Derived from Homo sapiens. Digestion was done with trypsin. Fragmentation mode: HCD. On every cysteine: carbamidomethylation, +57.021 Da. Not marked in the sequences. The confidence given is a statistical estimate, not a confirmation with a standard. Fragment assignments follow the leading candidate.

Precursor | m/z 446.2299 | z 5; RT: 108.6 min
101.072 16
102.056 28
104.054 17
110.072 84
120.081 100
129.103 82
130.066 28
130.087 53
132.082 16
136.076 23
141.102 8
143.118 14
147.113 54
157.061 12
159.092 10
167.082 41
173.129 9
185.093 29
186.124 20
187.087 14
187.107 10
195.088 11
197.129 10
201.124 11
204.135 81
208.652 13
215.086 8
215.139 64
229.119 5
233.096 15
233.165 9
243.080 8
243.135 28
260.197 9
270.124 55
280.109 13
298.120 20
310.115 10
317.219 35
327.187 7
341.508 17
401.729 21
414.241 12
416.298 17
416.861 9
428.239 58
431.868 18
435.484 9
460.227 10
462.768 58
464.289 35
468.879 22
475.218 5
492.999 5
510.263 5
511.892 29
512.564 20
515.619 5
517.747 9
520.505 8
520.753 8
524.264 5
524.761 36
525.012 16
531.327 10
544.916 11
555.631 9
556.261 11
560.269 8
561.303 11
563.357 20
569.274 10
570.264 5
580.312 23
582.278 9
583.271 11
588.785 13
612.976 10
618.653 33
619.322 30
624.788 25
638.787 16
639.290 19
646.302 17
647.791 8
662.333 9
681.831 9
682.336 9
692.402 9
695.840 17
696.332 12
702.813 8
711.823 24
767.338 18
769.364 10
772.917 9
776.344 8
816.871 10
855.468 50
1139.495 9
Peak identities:
147.113	y1
204.135	y2
317.219	y3
464.289	y4
563.357	y5
692.402	y6
772.917	y13^2
515.619	y13^3
561.303	y14^3
580.312	y15^3
618.653	y16^3
662.333	y17^3
243.135	b2
129.103	y1-H2O
130.087	y1-NH3
186.124	y2-H2O
187.107	y2-NH3
401.729	y7-H2O^2
215.139	a2
310.115	DGH internal
101.072	imm. Q
102.056	imm. E
104.054	imm. M
110.072	imm. H
120.081	imm. F
Call: LEMDGHLNRGFHQEVFLGK (very strong, 99%)
Modifications: none; Monoisotopic mass: 2226.1004 Da; Explained intensity: 42%; Bonds covered: 11 of 18